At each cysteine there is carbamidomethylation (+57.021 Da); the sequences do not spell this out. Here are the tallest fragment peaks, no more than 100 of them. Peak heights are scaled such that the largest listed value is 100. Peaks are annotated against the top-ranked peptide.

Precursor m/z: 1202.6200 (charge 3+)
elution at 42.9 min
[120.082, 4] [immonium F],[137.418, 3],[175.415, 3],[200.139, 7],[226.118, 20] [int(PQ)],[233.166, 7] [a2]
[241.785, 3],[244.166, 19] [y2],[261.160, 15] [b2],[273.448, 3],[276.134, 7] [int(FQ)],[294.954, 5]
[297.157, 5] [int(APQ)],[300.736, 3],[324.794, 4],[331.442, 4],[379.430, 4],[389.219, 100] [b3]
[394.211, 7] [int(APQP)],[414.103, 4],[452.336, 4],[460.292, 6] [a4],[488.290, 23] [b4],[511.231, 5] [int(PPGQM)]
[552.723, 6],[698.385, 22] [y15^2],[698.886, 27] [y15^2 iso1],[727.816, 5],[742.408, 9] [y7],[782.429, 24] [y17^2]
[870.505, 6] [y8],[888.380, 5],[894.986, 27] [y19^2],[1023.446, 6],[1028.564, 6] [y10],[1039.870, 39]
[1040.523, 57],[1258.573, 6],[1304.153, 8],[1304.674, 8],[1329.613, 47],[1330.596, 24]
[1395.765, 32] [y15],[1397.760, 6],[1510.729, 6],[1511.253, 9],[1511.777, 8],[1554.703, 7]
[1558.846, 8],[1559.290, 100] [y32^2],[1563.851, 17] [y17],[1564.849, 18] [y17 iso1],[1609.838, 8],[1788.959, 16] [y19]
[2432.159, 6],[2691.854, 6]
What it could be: {"IFQVPPGQMPNGNFFAAPQPAPGAAAASKPNSTVPK at M+1": 0.90}
Mods: none; Chemical formula: C164H250N44O46S; Explained intensity: 62%; Source protein: DnaJ homolog subfamily C member 14 (DNAJC14, Q6Y2X3); Species: Homo sapiens; Observed mass: 3604.838 Da (M+1 peak); Residues the ladder does not order: I1-F2, P5-A17, P18-Q19, P20-A21, P22-A26, A27-S28, P30-V34, P35-K36

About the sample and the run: Sample: Homo sapiens. Digestion enzyme: trypsin. Fragmented using HCD.